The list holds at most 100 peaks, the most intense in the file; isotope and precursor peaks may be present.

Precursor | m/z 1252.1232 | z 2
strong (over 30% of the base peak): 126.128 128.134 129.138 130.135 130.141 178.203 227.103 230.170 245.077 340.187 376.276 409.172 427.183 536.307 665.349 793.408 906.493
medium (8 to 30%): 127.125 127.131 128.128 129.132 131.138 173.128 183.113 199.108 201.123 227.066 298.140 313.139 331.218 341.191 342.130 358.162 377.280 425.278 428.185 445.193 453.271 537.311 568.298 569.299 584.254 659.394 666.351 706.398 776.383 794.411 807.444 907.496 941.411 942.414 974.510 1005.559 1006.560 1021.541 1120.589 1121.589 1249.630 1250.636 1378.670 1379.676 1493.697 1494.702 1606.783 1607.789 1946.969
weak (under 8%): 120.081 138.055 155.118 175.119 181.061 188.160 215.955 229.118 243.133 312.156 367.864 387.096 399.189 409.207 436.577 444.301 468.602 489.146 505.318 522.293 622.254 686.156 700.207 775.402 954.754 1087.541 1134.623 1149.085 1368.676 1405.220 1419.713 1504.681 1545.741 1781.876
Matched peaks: y1 376.276; y2 536.307; y3 665.349; y4 793.408; y5 906.493; y6 1005.559; y7 1120.589; y8 1249.630; y9 1378.670; y10 1493.697; y11 1606.783; b2 245.077; b3 358.162; b4 445.193; y4-H2O 775.402; y4-NH3 776.383; b2-H2O 227.066; b4-H2O 427.183; int. LPE 340.187; int. LPEL 453.271; int. DEED 489.146; int. PELLD 568.298; cleaved tag 230.170; reporter ion 126.128; reporter ion 127.125; reporter ion 127.131; reporter ion 128.128; reporter ion 128.134; reporter ion 129.132; reporter ion 129.138; reporter ion 130.135; reporter ion 130.141; reporter ion 131.138; int. LPE iso1 341.191; y1 iso1 377.280; b4-H2O iso1 428.185; y2 iso1 537.311; int. PELLD iso1 569.299; y3 iso1 666.351; y4 iso1 794.411; y5 iso1 907.496; y6 iso1 1006.560; y7 iso1 1121.589; y8 iso1 1250.636; y9 iso1 1379.676; y10 iso1 1494.702
What it could be:
1) EDLSLPELLDEEDVLQEC(+57.02)K(+229.16) (confidence 0.99)
Calculated mass: 2502.2250 Da | Precursor mass error: +2.7 ppm | Matched intensity: 63% | Backbone bonds with an ion: 14 of 18 | Source protein: Serine/threonine-protein phosphatase 6 regulatory subunit 1 (Ppp6r1, Q7TSI3) | Residues: 20-38 | Organism: Mus musculus

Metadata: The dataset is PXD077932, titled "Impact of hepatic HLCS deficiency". Sampled organism(s): Mus musculus. The sample: run type: fraction series; material: liver; genotype: Hlcs floxed; time: 24 h fasted; tmt mix: eGFP-injected control and iCre-injected Hlcs liver knockout; fraction: 6. The peptides come from proteins digested with trypsin. MS instrument: Orbitrap Fusion Lumos | fragmentation: HCD.